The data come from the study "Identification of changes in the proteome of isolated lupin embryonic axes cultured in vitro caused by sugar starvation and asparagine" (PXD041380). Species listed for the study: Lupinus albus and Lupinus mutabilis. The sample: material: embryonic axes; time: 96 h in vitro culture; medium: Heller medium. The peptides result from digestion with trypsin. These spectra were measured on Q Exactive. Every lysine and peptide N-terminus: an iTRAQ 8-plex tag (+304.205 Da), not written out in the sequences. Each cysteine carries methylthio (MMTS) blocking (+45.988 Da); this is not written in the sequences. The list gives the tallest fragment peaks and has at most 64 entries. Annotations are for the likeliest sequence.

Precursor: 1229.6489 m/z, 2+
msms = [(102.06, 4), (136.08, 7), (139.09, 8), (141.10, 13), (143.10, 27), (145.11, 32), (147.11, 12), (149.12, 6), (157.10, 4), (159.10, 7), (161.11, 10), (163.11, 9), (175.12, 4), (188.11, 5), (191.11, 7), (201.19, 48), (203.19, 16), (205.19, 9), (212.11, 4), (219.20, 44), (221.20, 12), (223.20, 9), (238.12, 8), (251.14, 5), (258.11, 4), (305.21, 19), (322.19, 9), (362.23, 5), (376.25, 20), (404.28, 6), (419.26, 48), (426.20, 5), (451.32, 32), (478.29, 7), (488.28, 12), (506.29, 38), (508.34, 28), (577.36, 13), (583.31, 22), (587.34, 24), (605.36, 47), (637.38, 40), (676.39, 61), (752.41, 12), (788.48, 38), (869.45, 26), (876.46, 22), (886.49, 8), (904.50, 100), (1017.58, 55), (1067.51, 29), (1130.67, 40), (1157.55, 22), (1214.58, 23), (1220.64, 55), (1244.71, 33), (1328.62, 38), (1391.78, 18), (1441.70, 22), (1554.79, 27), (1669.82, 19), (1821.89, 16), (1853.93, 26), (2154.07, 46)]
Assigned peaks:
| m/z | ion |
|---|---|
| 904.50 | b6 |
| 676.39 | b4 |
| 1220.64 | parent-H2O++ |
| 1017.58 | b7 |
| 419.26 | b1 |
| 605.36 | b3 |
| 1130.67 | b8 |
| 637.38 | y3 |
| 506.29 | b2 |
| 1328.62 | y9 |
| 1244.71 | b9 |
| 451.32 | y1 |
| 1067.51 | y7 |
| 508.34 | y2 |
| 1554.79 | y11 |
| 1853.93 | y14 |
| 587.34 | b3-H2O |
| 1214.58 | y8 |
| 1441.70 | y10 |
| 305.21 | tag ion |
| 1669.82 | y12 |
| 1391.78 | b10 |
| 1821.89 | b14 |
| 577.36 | a3 |
| 752.41 | y4 |
| 488.28 | b2-H2O |
| 886.49 | b6-H2O |
| 478.29 | a2 |
Putative IDs:
1. NSVALDIINFGEEDEGK - confident, 99%
Mods: only the fixed ones; Formula: C93[13C]14H172N26[15N]2O37; Monoisotopic mass: 2457.2849 Da; Precursor error: -0.7 ppm; Bonds covered: 14 of 16; Neutral mass: 2457.283 Da